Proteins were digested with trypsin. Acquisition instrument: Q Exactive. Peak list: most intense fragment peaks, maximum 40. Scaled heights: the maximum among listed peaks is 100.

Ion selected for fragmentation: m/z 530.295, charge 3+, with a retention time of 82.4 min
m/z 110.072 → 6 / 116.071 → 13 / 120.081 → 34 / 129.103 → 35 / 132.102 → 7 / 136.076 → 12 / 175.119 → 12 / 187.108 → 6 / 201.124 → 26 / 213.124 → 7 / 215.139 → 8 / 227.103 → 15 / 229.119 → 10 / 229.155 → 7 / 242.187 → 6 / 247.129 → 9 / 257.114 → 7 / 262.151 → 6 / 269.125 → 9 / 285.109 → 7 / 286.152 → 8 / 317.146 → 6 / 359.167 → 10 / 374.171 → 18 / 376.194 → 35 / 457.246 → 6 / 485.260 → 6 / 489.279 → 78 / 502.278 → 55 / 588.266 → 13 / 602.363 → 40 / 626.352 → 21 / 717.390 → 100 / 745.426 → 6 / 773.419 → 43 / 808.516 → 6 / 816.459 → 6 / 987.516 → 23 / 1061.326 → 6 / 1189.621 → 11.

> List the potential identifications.
ASLKPEFVDIINSR [99%]

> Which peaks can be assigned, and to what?
m/z 717.390: y6+
m/z 489.279: y4+
m/z 773.419: b7+
m/z 602.363: y5+
m/z 376.194: y3+
m/z 120.081: Imm-F
m/z 201.124: int(SL)
m/z 987.516: b9+
m/z 626.352: b6+
m/z 374.171: int(PEF)
m/z 227.103: int(PE)
m/z 588.266: int(PEFVD)
m/z 175.119: y1+
m/z 1189.621: y10+
m/z 229.119: int(DI)
m/z 359.167: y3-NH3+
m/z 485.260: b9-H2O++
m/z 242.187: int(LK)
m/z 816.459: y7+
m/z 745.426: a7+
m/z 262.151: y2+

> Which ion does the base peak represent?
mz=717.390; ion=y6+; description=the last 6 residues (DIINSR), charge 1+

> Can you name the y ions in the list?
y1, y2, y3, y4, y5, y6, y7 and y10.

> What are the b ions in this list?
b6, b7 and b9.